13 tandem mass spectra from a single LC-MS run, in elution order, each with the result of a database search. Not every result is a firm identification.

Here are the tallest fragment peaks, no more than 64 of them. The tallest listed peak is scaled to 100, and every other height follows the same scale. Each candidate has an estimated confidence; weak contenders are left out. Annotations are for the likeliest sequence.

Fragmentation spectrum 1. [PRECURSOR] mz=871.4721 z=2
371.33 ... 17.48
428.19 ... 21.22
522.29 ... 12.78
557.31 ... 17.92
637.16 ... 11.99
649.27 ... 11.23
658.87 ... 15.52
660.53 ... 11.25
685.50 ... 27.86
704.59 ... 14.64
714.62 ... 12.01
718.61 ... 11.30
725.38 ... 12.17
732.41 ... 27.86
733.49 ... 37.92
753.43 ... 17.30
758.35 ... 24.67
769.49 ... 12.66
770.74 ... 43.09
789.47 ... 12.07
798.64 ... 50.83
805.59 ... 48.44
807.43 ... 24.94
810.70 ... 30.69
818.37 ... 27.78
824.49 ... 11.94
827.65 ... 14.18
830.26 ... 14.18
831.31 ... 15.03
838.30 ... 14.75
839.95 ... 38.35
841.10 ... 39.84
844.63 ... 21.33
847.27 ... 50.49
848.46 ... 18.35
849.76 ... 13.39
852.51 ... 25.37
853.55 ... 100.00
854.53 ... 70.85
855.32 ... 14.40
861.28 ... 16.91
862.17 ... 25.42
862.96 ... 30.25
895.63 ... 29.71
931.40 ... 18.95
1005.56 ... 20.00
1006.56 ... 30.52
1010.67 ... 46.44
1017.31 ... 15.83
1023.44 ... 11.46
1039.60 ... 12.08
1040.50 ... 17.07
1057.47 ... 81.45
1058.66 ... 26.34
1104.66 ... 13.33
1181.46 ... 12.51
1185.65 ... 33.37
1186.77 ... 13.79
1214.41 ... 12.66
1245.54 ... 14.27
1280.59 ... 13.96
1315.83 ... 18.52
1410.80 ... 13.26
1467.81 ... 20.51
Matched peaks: {"y6": 732.41, "y7 +N[+0.9840]": 847.27, "y9 +PI": 1057.47, "y10 +K": 1185.65, "y12(2+) +IE": 714.62, "b4": 428.19, "b5 +E": 557.31, "b6 +K": 685.50, "b8 +PI": 895.63, "b9 +N[+0.9840]": 1010.67, "b14(2+)": 798.64, "y9-H2O": 1039.60, "y9-NH3": 1040.50, "y12-NH3": 1410.80, "y7+i": 848.46, "y9+i": 1058.66, "y10+i": 1186.77}
What it could be:
1. SVKIEKPIN[+0.9840]NNLDEK - confident, 98%
Mass error: +2.2 ppm

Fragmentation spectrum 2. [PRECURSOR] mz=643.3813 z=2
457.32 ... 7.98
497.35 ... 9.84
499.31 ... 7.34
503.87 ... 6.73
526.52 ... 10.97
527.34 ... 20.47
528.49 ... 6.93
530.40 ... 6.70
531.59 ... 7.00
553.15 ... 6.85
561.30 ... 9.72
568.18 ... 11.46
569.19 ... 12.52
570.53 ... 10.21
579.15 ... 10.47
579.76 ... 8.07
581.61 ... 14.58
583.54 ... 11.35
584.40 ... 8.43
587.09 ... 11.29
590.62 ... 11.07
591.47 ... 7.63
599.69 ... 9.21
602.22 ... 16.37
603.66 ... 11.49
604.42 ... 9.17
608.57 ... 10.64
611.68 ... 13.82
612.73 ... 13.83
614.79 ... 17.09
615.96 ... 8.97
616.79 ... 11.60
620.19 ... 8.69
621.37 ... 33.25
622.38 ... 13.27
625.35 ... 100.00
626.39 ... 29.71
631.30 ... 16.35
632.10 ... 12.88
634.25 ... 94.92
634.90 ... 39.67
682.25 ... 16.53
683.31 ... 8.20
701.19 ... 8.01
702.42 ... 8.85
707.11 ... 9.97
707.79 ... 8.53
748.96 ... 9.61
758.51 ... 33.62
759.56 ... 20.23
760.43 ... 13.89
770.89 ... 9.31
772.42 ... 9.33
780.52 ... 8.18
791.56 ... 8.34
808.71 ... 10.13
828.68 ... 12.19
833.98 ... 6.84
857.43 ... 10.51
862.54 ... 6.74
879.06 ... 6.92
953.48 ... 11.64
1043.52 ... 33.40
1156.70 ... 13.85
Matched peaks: {"y8": 758.51, "y9 +V": 857.43, "y11 +GE": 1043.52, "y12 +L": 1156.70, "y12(2+)": 579.15, "b5": 527.34, "b8 +PAI": 808.71, "b8-NH3": 791.56, "a5": 499.31, "prec-H2O(2+)": 634.25, "b5+i": 528.49, "y8+i": 759.56}
What it could be:
1. KLGEVPAIGSVSK isolated at M+1 - confident, 99%

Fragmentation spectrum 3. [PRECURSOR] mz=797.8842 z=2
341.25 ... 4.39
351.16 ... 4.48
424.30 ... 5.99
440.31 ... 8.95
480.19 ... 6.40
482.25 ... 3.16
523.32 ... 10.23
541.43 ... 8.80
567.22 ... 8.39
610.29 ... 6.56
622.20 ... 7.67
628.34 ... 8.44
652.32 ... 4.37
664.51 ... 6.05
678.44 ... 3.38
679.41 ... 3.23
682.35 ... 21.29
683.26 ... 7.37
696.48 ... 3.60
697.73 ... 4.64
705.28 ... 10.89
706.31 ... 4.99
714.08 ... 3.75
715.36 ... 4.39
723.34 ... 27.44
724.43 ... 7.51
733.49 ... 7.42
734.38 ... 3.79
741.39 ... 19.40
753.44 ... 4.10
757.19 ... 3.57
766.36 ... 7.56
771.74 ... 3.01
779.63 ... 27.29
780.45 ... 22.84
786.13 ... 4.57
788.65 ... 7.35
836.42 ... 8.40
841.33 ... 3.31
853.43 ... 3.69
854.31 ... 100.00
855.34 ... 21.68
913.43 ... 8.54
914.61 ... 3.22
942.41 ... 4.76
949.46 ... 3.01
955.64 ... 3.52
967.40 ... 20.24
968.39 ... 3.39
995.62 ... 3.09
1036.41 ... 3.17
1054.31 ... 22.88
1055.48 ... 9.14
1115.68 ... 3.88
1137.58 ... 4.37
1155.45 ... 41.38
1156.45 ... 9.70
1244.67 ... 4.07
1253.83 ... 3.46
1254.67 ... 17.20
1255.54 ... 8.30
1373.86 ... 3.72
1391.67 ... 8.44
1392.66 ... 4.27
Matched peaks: {"y3 +M[+15.9949]GK": 351.16, "y4 +E": 480.19, "y5 +S": 567.22, "y6 +N[+0.9840]": 682.35, "y8 +GD": 854.31, "y9 +I": 967.40, "y10 +S": 1054.31, "y11 +T": 1155.45, "y12 +V": 1254.67, "b4": 341.25, "b5 +V": 440.31, "b6 +T": 541.43, "b7 +S": 628.34, "b8 +I": 741.39, "b10 +GD": 913.43, "b12 +N[+0.9840]S": 1115.68, "b13 +E": 1244.67, "b14 +M[+15.9949]": 1391.67, "y9-H2O": 949.46, "y10-H2O": 1036.41, "b6-H2O": 523.32, "b7-H2O": 610.29, "b8-H2O": 723.34, "y6+i": 683.26, "b8-H2O+i": 724.43, "y8+i": 855.34, "b10+i": 914.61, "y9+i": 968.39, "y10+i": 1055.48, "y11+i": 1156.45, "y12+i": 1255.54, "b14+i": 1392.66}
What it could be:
1. GALVVTSIGDN[+0.9840]SEM[+15.9949]GK - confident, 98%
Mass error: -1.1 ppm

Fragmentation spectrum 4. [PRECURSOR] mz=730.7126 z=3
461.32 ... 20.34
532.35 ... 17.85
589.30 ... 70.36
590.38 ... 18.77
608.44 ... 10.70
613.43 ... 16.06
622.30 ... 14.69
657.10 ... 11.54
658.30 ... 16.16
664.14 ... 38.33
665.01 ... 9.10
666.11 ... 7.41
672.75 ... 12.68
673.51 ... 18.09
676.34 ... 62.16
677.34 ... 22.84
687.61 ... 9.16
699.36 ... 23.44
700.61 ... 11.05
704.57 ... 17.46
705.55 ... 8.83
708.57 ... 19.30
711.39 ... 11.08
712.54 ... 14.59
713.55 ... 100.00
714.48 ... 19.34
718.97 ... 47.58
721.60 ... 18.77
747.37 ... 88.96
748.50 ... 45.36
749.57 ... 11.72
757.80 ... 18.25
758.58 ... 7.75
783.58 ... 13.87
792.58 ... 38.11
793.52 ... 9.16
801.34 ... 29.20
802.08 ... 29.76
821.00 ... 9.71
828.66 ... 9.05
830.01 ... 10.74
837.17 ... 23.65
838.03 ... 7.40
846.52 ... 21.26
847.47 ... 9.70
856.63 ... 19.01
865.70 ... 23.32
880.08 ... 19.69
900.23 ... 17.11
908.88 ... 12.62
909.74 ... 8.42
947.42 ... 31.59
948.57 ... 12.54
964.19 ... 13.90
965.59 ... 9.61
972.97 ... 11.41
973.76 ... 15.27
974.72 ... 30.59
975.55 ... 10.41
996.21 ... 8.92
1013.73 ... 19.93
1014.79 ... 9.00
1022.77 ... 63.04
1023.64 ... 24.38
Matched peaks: {"y4": 461.32, "y5 +A": 532.35, "y6 +G": 589.30, "y7 +S": 676.34, "y8 +A": 747.37, "y9 +V": 846.52, "y10 +T": 947.42, "y20(2+)": 974.72, "b12(2+)": 622.30, "b13(2+) +T": 672.75, "b15(2+) +VA": 757.80, "b16(2+) +S": 801.34, "b17(2+) +G": 830.01, "b18(2+) +A": 865.70, "b19(2+) +S": 908.88, "b20(2+) +Q": 972.97, "b21(2+) +V": 1022.77, "y7-H2O": 658.30, "b14-H2O(2+)": 713.55, "b16-H2O(2+)": 792.58, "y6+i": 590.38, "y7+i": 677.34, "y8+i": 748.50, "y9+i": 847.47, "y10+i": 948.57}
What it could be:
1. IEN[+0.9840]NSKGEIGSLTVASGASQVK - possible, 50%
2. IENN[+0.9840]SKGEIGSLTVASGASQVK - possible, 40%

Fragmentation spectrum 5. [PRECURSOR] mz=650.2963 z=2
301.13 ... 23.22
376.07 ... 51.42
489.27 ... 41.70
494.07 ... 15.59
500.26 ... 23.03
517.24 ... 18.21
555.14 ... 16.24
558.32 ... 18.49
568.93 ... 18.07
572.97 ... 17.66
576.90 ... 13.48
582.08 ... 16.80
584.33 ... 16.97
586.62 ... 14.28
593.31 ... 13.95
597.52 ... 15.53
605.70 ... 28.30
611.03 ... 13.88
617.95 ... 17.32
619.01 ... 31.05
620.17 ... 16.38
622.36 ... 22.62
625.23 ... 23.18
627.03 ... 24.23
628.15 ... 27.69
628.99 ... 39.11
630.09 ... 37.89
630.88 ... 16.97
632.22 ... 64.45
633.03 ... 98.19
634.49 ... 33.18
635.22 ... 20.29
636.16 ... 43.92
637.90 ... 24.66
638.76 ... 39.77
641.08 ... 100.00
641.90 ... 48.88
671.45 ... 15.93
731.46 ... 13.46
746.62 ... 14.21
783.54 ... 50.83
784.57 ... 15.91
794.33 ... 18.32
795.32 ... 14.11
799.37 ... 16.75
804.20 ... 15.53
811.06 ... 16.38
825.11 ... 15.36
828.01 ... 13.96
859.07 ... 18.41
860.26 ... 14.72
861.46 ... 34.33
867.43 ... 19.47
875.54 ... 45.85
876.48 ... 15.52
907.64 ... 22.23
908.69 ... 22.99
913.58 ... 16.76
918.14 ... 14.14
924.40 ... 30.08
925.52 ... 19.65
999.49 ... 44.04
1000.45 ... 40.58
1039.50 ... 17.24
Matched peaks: {"y3 +N[+0.9840]NK": 376.07, "y4 +L": 489.27, "y5 +F": 636.16, "y6 +F": 783.54, "y8 +SE": 999.49, "y10(2+) +GE": 593.31, "b3 +NGE": 301.13, "b5 +SE": 517.24, "b8 +FFL": 924.40, "b9 +N[+0.9840]": 1039.50, "b7-NH3": 794.33, "y8(2+) or b5-NH3": 500.26, "prec-H2O(2+)": 641.08, "y6+i": 784.57, "b8+i": 925.52}
What it could be:
1. NGESEFFLN[+0.9840]NK - likely, 75%
2. NGESEFFLNN[+0.9840]K - unlikely, 20%
Protein: Chromosome partition protein Smc (smc, A0AB74R098)

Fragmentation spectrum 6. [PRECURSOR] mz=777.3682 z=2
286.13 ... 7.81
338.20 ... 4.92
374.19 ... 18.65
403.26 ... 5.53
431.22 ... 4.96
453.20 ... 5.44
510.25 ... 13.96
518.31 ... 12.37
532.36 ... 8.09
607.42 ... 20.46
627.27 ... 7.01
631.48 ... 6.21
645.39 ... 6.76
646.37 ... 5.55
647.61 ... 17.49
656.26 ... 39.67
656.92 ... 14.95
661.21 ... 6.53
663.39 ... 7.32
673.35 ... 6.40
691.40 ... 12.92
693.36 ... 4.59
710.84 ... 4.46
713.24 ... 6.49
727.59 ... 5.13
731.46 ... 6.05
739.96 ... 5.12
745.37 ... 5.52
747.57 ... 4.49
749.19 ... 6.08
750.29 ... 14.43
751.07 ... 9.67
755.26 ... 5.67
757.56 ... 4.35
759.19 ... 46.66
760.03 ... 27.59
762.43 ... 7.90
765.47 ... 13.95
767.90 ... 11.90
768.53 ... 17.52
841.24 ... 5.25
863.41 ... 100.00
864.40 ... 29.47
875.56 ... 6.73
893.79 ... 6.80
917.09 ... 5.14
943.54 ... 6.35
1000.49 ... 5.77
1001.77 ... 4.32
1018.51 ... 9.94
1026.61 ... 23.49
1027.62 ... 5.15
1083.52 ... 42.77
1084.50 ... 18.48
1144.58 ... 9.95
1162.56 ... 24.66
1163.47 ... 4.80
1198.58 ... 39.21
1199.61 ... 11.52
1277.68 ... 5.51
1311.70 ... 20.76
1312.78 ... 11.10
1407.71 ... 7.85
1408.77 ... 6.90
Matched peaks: {"y4": 518.31, "y7 +SDE[+14.0157]": 863.41, "y8 +Y": 1026.61, "y9 +G": 1083.52, "y10 +D": 1198.58, "y11 +L": 1311.70, "y11(2+)": 656.26, "b6": 691.40, "b3-H2O": 338.20, "b4-H2O": 453.20, "b5-H2O": 510.25, "b6-H2O": 673.35, "b8-H2O": 875.56, "b9-H2O": 1018.51, "a6": 663.39, "prec-H2O(2+)": 768.53, "y7+i": 864.40, "y8+i": 1027.62, "y9+i": 1084.50, "y10+i": 1199.61, "y11+i": 1312.78}
What it could be:
1. EILDGYSDE[+14.0157]EEIK - possible, 45%
2. EILDGYSDEEE[+14.0157]IK - unlikely, 35%
3. EILDGYSDEE[+14.0157]EIK - unlikely, 5%
Protein: DNA-directed RNA polymerase subunit beta (rpoB, Q18CF1)

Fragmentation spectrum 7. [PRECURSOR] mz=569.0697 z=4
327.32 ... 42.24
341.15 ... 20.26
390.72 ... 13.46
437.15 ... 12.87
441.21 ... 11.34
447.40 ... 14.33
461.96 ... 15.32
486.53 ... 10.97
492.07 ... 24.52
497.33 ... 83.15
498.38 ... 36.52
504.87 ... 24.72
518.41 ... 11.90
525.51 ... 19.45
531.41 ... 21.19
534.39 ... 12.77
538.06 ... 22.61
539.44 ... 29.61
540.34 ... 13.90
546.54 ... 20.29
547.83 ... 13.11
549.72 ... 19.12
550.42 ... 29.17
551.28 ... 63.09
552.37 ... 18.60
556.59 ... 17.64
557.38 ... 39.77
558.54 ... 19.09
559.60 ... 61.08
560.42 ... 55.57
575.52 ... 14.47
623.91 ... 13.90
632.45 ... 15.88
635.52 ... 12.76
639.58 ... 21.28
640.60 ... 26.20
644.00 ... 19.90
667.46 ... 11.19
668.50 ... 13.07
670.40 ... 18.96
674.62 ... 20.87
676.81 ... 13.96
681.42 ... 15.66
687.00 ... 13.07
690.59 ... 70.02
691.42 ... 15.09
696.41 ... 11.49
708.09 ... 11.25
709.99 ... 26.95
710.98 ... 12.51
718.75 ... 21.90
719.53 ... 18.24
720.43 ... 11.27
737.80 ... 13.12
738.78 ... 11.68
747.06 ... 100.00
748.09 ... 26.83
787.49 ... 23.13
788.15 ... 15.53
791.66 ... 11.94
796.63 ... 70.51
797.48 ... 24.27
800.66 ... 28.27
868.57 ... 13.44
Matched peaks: {"y12(2+)": 690.59, "y13(2+) +L": 747.06, "y14(2+) +V": 796.63, "b6": 681.42, "b8(2+) +VL": 447.40, "b5-NH3": 551.28, "b5-NH3+i": 552.37}
What it could be:
1. DVKQPLVLTGNENKYDVIVK isolated at M+1 - likely, 75%

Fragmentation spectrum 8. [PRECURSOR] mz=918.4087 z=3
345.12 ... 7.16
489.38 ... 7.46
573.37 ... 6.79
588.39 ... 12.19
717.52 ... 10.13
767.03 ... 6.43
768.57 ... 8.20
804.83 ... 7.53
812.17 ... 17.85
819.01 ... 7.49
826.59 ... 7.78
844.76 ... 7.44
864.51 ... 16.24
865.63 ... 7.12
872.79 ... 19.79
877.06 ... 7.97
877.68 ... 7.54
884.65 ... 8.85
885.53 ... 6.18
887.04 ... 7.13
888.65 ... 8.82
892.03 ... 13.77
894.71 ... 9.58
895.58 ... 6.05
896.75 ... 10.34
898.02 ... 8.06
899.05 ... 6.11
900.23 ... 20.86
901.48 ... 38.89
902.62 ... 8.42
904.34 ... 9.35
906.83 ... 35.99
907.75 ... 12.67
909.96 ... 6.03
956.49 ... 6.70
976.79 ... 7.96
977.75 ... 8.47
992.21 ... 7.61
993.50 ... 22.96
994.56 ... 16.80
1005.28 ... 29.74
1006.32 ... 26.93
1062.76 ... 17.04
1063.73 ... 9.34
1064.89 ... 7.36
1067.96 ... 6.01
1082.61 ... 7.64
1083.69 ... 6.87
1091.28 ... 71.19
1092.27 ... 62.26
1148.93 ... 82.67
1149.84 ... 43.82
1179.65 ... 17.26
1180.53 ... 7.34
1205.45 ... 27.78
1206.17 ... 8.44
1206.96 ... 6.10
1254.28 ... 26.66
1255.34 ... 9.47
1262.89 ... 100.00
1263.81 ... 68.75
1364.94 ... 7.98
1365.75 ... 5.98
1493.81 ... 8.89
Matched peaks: {"y8": 904.34, "y14(2+)": 819.01, "y17(2+) +TVD": 976.79, "y18(2+) +G": 1005.28, "y19(2+) +N[+0.9840]": 1062.76, "y20(2+) +G": 1091.28, "y21(2+) +D": 1148.93, "y22(2+) +L": 1205.45, "y23(2+) +D": 1262.89, "b3 +TQD": 345.12, "b5 +LD": 573.37, "b15(2+)": 812.17}
What it could be:
1. TQDLDGN[+0.9840]GTVDDNEFNLTKNDMAPK - unlikely, 30%
2. TQDLDGNGTVDDN[+0.9840]EFNLTKNDMAPK - unlikely, 25%
3. TQDLDGNGTVDDNEFN[+0.9840]LTKNDMAPK - unlikely, 20%
4. TQDLDGNGTVDDNEFNLTKN[+0.9840]DMAPK - unlikely, 10%

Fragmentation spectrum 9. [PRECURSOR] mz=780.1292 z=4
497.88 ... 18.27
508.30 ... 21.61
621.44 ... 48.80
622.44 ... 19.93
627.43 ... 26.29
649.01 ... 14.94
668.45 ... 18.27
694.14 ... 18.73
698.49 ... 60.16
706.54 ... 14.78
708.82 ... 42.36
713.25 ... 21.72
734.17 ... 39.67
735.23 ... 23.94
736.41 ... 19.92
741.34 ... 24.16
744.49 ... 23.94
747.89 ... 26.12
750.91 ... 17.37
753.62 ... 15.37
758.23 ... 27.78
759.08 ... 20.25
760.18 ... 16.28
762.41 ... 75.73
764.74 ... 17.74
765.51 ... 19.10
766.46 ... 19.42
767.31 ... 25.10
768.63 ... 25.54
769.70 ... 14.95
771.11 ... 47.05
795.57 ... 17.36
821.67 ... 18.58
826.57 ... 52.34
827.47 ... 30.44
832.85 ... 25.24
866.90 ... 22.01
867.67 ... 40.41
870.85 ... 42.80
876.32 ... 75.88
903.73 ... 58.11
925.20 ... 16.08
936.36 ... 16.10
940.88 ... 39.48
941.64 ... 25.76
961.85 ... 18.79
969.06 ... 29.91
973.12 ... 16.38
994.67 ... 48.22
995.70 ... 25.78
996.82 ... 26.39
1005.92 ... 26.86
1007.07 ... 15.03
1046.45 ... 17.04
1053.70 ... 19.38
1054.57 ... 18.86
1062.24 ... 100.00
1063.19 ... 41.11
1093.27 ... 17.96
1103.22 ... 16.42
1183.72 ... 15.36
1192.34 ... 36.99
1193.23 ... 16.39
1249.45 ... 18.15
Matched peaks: {"y4": 508.30, "y5 +I": 621.44, "y6 +I": 734.17, "y8 +PY": 994.67, "y8(2+)": 497.88, "b14(2+)": 826.57, "b15(2+) +V": 876.32, "b16(2+) +E": 940.88, "b18(2+) +EN": 1062.24, "b20(2+) +PY": 1192.34, "b23(3+) +IIV": 903.73, "y5+i": 622.44, "y6+i": 735.23, "y8+i": 995.70}
What it could be:
1. AEWNKDPQKDPDINVEENPYIIVDM[+15.9949]K isolated at M+1 - probable, 90%

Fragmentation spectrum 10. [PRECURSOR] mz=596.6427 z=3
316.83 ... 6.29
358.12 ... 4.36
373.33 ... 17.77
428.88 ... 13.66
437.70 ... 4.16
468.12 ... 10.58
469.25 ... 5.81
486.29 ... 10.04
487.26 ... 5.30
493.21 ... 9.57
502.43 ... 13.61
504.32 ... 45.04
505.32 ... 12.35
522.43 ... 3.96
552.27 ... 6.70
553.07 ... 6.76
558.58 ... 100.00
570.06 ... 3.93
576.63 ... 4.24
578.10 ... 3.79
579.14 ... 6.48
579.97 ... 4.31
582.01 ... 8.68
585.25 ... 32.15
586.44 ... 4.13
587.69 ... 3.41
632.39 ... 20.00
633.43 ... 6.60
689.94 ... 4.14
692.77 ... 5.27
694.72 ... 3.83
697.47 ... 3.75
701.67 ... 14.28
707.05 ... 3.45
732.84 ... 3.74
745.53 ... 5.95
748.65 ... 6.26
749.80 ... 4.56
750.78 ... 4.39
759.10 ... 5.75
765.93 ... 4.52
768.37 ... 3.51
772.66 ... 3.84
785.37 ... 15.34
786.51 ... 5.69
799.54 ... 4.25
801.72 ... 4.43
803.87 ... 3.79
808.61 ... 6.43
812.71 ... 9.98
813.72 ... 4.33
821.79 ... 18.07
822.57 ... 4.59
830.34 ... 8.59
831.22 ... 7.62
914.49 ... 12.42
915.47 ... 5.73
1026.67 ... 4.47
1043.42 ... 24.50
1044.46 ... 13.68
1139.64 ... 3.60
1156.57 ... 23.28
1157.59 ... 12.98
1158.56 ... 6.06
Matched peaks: {"y5": 504.32, "y6 +K": 632.39, "y7 +I": 745.53, "y7(2+)": 373.33, "y8(2+) +E": 437.70, "y9(2+) +E": 502.43, "y12(2+) +RIE": 701.67, "y12(3+)": 468.12, "y13(2+) +D": 759.10, "y14(2+) +V": 808.61, "y15(3+) +G": 558.58, "b7": 785.37, "b8 +E": 914.49, "b9 +E": 1043.42, "b9(2+)": 522.43, "b10 +I": 1156.57, "b13(2+) +KGA": 707.05, "b15(2+) +TQ": 821.79, "y5-H2O": 486.29, "b7-NH3": 768.37, "b15-H2O(2+)": 812.71, "y8-H2O(2+) or b11(3+)": 428.88, "y5+i": 505.32, "y6+i": 633.43, "b7+i": 786.51, "b8+i": 915.47, "b9+i": 1044.46, "b10+i": 1157.59}
What it could be:
1. N[+0.9840]GVDRIEEEIKGATQK - probable, 90%
Mass error: +0.1 ppm
Protein: Ferrous iron transport protein B (feoB2, Q180B7)

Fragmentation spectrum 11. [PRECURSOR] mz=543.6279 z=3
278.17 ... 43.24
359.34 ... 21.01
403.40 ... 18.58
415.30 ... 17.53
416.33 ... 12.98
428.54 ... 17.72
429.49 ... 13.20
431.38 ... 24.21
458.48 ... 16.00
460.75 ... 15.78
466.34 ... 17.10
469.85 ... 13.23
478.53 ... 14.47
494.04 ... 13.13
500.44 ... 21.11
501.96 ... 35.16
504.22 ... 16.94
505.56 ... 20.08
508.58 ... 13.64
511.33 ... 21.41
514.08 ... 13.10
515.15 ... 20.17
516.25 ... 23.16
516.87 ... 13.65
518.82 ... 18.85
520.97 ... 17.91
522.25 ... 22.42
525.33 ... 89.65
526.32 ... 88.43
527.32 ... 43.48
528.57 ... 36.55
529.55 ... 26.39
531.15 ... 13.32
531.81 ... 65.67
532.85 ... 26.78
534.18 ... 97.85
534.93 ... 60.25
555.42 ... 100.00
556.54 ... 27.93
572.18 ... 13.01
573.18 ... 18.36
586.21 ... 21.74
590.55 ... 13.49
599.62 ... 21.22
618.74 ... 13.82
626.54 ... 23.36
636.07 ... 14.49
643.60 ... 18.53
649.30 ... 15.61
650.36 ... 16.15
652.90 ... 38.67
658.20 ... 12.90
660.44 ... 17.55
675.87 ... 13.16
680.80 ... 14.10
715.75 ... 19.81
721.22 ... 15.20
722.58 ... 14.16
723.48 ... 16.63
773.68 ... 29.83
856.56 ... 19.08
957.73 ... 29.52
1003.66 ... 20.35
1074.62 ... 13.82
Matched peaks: {"y3 +LAR": 359.34, "y4 +V": 458.48, "y5 +P": 555.42, "y6 +A": 626.54, "y8 +N[+0.9840]D": 856.56, "y10(2+) +GI": 514.08, "b4": 431.38, "b7 +GDG": 660.44, "b10 +IN[+0.9840]D": 1003.66, "b11 +A": 1074.62, "b13(2+) +PV": 636.07, "a4": 403.40, "y5+i": 556.54}
What it could be:
1. IAFVGDGIN[+0.9840]DAPVLAR - confident, 98%
Mass error: +3.0 ppm

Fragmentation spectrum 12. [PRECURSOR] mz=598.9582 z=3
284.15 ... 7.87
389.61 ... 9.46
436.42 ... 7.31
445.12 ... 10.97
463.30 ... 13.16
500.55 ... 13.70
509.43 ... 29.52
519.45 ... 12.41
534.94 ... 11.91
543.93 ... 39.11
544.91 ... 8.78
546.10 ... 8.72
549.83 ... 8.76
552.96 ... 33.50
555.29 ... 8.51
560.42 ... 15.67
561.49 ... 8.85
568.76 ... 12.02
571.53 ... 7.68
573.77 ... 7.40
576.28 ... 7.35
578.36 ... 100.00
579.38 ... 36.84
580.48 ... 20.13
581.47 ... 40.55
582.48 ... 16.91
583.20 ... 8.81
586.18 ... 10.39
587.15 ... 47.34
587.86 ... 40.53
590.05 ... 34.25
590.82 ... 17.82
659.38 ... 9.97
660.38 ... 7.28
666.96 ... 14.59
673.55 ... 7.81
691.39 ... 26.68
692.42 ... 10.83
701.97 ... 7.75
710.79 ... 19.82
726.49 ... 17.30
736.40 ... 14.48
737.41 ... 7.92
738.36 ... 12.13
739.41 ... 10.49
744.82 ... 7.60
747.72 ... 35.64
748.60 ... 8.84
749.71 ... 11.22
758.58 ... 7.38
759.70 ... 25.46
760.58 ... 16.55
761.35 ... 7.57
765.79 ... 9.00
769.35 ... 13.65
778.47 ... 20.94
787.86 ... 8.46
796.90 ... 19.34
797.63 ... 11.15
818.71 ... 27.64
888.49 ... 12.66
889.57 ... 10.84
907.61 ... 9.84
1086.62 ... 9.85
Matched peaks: {"y5": 463.30, "y6 +D": 578.36, "y7 +I": 691.39, "y8 +S": 778.47, "y9 +E": 907.61, "y14(2+)": 747.72, "b8": 888.49, "b9(2+) +E": 509.43, "b10(2+) +S": 552.96, "b12(2+) +ID": 666.96, "b13(2+) +S": 710.79, "y6-H2O": 560.42, "y7-H2O": 673.55, "b3-H2O": 284.15, "b10-H2O(2+)": 543.93, "y6+i": 579.38, "y7+i": 692.42}
What it could be:
1. N[+0.9840]SVSKEIEESIDSATGK - probable, 90%
Mass error: -0.2 ppm
Protein: Precursor of the S-layer proteins (slpA, Q183M8)

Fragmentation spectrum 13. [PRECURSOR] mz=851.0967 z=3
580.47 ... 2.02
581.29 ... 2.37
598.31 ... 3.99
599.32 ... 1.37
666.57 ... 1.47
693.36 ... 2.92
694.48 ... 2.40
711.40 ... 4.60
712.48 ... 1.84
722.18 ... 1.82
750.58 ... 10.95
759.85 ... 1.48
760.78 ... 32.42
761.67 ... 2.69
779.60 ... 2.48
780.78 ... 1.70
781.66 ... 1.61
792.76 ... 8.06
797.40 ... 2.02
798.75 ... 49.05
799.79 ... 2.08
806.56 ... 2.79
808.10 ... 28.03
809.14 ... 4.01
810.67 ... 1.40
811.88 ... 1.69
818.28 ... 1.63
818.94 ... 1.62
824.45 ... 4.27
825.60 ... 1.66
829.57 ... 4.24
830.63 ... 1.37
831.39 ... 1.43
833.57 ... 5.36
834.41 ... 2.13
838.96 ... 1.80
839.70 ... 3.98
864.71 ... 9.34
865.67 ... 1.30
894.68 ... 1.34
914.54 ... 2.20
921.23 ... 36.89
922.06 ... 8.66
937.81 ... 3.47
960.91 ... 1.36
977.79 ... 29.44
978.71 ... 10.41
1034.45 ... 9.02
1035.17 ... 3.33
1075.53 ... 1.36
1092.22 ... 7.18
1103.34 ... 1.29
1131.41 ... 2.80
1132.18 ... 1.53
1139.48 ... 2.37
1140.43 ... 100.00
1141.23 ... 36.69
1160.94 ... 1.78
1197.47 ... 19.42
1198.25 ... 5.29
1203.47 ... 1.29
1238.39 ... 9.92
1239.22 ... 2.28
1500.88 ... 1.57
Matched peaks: {"y7": 914.54, "y12(2+)": 750.58, "y13(2+) +N[+0.9840]": 808.10, "y14(2+) +I": 864.71, "y15(2+) +I": 921.23, "y16(2+) +I": 977.79, "y19(2+) +PDL": 1140.43, "y19(3+)": 760.78, "y20(2+) +N": 1197.47, "y20(3+)": 798.75, "b6": 598.31, "b7 +I": 711.40, "b8 +I": 824.45, "b6-NH3": 581.29, "b7-H2O": 693.36, "b8-H2O": 806.56, "y20-H2O(3+) or y20-NH3(3+)": 792.76, "y17(2+) or b10-H2O": 1034.45, "b6+i": 599.32, "b7+i": 712.48, "b8+i": 825.60}
What it could be:
1. SANPDLIIIN[+0.9840]GRQEDFYEQLSK - probable, 85%
2. SANPDLIIINGRQ[+0.9840]EDFYEQLSK - unlikely, 5%
Mass error: +3.2 ppm

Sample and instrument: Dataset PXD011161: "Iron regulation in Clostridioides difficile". Organism: Clostridioides difficile 050-P50-2011. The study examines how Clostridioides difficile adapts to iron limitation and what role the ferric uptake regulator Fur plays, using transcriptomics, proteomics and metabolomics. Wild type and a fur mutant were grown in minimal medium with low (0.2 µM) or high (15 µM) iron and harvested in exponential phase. The digestion used trypsin. How were the spectra acquired? On LTQ Orbitrap Elite, using CID. Low-resolution MS/MS; allow 0.5 m/z on fragment masses.